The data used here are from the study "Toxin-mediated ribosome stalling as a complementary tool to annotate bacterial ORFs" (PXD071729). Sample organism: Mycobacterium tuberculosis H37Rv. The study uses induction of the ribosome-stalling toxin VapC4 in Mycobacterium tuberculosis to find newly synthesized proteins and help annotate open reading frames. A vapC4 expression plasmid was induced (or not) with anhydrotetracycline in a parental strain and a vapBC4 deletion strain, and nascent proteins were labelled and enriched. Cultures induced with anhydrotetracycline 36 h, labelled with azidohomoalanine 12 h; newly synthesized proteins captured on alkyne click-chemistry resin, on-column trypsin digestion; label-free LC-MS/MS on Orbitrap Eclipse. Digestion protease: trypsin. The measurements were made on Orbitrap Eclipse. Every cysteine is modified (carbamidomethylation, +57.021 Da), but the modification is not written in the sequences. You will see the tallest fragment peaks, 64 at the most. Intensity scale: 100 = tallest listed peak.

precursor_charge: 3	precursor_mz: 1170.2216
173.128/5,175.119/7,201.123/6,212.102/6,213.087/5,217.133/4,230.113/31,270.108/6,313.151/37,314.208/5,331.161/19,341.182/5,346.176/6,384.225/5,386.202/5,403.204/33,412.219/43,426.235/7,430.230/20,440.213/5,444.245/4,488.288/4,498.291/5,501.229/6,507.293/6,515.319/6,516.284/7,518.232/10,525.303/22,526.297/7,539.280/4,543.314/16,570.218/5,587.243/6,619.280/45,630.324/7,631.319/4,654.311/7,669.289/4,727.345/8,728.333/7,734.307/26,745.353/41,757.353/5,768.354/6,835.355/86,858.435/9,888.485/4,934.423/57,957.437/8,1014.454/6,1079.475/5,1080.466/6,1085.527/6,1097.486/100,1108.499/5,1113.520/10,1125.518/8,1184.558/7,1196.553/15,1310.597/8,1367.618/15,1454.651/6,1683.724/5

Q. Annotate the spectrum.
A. 173.128 -> internal TV-CO | 175.119 -> y1 | 201.123 -> internal TV | 212.102 -> b2-H2O | 213.087 -> b2-NH3 | 230.113 -> b2 | 270.108 -> internal PDG | 313.151 -> b3-H2O | 314.208 -> internal TVL | 331.161 -> b3 | 346.176 -> internal PFT | 386.202 -> internal TGLN | 403.204 -> y3 | 412.219 -> b4-H2O | 430.230 -> b4 | 440.213 -> internal LNDP | 515.319 -> a5 | 516.284 -> internal PFTGL | 518.232 -> y4 | 525.303 -> b5-H2O | 539.280 -> internal PDGVAV | 543.314 -> b5 | 619.280 -> y5 | 630.324 -> internal PFTGLN | 734.307 -> y6 | 835.355 -> y7 | 888.485 -> b8 | 934.423 -> y8 | 1079.475 -> y9-H2O | 1080.466 -> y9-NH3 | 1097.486 -> y9 | 1196.553 -> y10 | 1310.597 -> y11 | 1367.618 -> y12 | 1454.651 -> y13 | 1683.724 -> y15

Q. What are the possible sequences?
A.
1. TQTVLPFTGLNDPDGVAVDNSGNVYVTDTDNNR - 99%

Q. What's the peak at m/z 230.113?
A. You are looking at b2 at m/z 230.113, which corresponds to the first 2 residues (TQ), charge 1+.

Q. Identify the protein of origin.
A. Serine/threonine-protein kinase PknD (pknD, P9WI79), residues 542 to 574.